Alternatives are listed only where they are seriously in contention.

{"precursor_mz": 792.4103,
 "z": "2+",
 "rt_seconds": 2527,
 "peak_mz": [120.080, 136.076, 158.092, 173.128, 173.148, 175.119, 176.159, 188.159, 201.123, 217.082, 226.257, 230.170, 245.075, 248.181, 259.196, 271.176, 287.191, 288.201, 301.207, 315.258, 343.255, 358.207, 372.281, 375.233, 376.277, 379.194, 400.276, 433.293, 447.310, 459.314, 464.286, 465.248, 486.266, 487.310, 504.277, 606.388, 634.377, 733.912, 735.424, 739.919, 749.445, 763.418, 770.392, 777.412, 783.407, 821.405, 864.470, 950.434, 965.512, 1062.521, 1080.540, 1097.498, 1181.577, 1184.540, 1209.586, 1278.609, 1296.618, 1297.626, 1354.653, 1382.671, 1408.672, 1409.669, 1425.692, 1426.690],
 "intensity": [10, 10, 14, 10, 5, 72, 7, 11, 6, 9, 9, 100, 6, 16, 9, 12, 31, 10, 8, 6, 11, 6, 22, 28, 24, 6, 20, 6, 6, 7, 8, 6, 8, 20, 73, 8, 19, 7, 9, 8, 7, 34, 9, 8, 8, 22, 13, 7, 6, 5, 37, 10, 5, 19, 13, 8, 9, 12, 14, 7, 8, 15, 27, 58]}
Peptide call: [+229.1629]-GLSFETTDESLR - secure
Mods: a TMT 6/10/11-plex tag on the N-terminus
Calculated monoisotopic mass: 1582.8042 Da
Error: +1.2 ppm
Intensity explained: 69%
Cleavages seen: 11 of 11
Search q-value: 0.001
Order not fixed by the main ion series: none
Peak identities: [(175.119, "y(1)"), (288.201, "y(2)"), (375.233, "y(3)"), (504.277, "y(4)"), (821.405, "y(7)"), (950.434, "y(8)"), (1097.498, "y(9)"), (1184.540, "y(10)"), (1297.626, "y(11)"), (287.191, "b(1)"), (400.276, "b(2)"), (487.310, "b(3)"), (634.377, "b(4)"), (763.418, "b(5)"), (864.470, "b(6)"), (965.512, "b(7)"), (1080.540, "b(8)"), (1209.586, "b(9)"), (1296.618, "b(10)"), (158.092, "y(1)-NH3"), (271.176, "y(2)-NH3"), (358.207, "y(3)-NH3"), (486.266, "y(4)-H2O"), (1062.521, "b(8)-H2O"), (1278.609, "b(10)-H2O"), (259.196, "a(1)"), (372.281, "a(2)"), (459.314, "a(3)"), (735.424, "a(5)"), (783.407, "p-H2O++"), (173.128, "int LS-CO"), (201.123, "int LS"), (217.082, "int TD"), (245.075, "int DE"), (120.080, "Imm-F"), (230.170, "tag ion")]

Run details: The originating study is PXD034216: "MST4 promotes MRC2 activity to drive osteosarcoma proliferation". The sample analysed here came from Homo sapiens. Conditions of this sample: strain: SaOS-2; material: osteosarcoma cells; tmt mix: MST4 overexpression and empty vector control, three replicates each. The digest was prepared with trypsin. Instrument: Orbitrap Fusion; fragmentation: HCD.